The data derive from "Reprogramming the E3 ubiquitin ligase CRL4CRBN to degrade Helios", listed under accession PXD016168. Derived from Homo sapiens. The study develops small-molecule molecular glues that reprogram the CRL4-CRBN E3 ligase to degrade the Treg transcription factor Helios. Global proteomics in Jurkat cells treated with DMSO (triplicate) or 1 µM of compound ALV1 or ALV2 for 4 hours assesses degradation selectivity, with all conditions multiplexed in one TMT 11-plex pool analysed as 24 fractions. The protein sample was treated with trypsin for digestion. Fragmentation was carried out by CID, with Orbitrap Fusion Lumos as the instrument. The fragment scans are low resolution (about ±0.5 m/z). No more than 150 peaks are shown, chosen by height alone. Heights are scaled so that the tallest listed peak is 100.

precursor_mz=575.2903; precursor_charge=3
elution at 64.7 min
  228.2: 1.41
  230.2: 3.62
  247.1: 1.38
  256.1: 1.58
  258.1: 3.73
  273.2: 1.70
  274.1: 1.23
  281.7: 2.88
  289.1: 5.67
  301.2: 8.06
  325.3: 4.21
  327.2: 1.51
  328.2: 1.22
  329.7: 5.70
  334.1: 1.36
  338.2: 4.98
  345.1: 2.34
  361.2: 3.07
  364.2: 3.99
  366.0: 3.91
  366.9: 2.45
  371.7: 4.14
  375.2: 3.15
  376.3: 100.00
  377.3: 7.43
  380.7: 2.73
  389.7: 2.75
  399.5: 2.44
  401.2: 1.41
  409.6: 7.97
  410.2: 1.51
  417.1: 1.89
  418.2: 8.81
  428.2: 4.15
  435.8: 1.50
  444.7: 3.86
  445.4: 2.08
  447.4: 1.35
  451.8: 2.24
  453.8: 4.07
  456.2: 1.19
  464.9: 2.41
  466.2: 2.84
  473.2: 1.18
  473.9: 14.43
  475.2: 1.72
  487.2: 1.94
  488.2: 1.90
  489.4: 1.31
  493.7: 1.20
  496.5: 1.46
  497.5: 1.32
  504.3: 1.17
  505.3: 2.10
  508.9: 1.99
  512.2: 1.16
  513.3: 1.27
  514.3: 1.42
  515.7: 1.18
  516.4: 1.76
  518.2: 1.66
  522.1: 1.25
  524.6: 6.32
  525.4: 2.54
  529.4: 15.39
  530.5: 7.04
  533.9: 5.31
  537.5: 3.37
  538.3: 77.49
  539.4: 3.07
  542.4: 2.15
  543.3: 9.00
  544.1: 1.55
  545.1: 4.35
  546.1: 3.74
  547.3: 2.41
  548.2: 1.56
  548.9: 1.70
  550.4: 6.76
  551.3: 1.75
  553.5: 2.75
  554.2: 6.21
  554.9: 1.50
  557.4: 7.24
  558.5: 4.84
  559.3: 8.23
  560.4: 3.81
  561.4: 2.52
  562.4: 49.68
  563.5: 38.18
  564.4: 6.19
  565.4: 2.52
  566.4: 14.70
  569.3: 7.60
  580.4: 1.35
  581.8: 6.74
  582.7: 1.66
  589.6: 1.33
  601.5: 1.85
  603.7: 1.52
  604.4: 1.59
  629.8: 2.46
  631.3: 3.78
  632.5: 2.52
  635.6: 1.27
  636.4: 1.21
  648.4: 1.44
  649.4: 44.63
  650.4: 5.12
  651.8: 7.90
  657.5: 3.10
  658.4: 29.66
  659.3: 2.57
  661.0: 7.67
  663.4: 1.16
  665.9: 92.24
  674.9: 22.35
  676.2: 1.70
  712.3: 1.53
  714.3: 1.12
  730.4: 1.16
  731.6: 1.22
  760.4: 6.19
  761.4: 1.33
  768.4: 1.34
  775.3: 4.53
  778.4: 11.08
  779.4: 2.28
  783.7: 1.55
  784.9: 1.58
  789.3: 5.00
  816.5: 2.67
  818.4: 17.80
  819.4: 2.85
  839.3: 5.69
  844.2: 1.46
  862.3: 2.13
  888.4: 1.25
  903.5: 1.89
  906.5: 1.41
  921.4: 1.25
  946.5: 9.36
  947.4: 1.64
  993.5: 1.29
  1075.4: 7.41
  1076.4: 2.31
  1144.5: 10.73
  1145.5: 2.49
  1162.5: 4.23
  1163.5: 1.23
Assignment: [TMT6plex]-APMEC[Carbamidomethyl]QESWK[TMT6plex]
Match confidence: 0.99
Not ruled out: none found
Modified residues: a TMT 6/10/11-plex tag on the N-terminus, carbamidomethylation on C5 and a TMT 6/10/11-plex tag on K10; Calculated mass: 1722.8475 Da; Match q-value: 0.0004; Protein match: Hyaluronan mediated motility receptor (HMMR, O75330); Residues: 715-724; Species: Homo sapiens
Labelled peaks: 301.2 (b1+), 376.3 (y1+), 377.3 (y1+ isotope), 453.8 (y5++), 473.9 (b6++), 529.4 (b3+ or b7-H2O++), 533.9 (y6++), 538.3 (b7++), 562.4 (y2+), 649.4 (y3+), 650.4 (y3+ isotope), 658.4 (b4+), 659.3 (b4+ isotope), 665.9 (b9-H2O++), 674.9 (b9++), 760.4 (y4-H2O+), 761.4 (y4-H2O+ isotope), 778.4 (y4+), 779.4 (y4+ isotope), 818.4 (b5+), 819.4 (b5+ isotope), 946.5 (b6+), 947.4 (b6+ isotope), 1075.4 (b7+), 1076.4 (b7+ isotope), 1144.5 (b8-H2O+), 1162.5 (b8+), 1163.5 (b8+ isotope)